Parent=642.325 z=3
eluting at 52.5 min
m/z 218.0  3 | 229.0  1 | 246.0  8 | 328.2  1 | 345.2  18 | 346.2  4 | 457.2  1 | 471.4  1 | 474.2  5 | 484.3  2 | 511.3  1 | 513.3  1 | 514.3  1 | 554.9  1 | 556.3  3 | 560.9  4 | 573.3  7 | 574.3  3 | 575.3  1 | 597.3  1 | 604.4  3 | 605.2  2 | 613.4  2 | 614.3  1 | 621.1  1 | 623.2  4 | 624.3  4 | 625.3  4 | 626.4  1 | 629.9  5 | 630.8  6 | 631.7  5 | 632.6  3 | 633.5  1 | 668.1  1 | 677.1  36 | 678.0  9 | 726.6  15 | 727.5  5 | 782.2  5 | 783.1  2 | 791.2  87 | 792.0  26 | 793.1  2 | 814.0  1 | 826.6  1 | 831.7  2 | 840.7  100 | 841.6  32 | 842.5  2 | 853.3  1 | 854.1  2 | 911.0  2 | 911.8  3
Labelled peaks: a(2) (218.0) | b(2) (246.0) | b(3) (345.2) | b(4) (474.2) | b(5)-NH3 (556.3) | y(15) 3+ (560.9) | b(5) (573.3) | b(5) isotope (574.3) | y(16) 3+ (604.4) | y(12) 2+ (677.1) | y(13) 2+ (726.6) | y(14) 2+ (791.2) | y(15) 2+ (840.7)
Likeliest peptide: NMVEVPM(ox)VGTTIPHEVR
Probability correct: 85%
Alternative assignments: none found
Formula: C82H137N23O26S2
Theoretical neutral mass: 1923.9547 Da
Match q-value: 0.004
From protein: Small ribosomal subunit protein uS5 (rpsE, Q8E7S4)
Stretches of unproven order: P6-R17

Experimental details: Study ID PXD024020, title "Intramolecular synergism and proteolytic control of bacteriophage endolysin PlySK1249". The study's record names Streptococcus agalactiae FSL S3-026 and Streptococcus dysgalactiae subsp. equisimilis SK1249. The study examines how the multidomain architecture of the Streptococcus dysgalactiae phage endolysin PlySK1249 (amidase, LysM binding and CHAP endopeptidase domains) contributes to lysis and how host cell wall proteases cleave it. LC-MS/MS was used for three purposes: peptidoglycan digests from the full enzyme and truncated constructs, gel bands of proteolysed endolysin, and size-exclusion fractions of a cell wall protein extract, to identify the proteases. The proteins underwent trypsin digestion. Expect fragment mass errors of up to 0.5 m/z.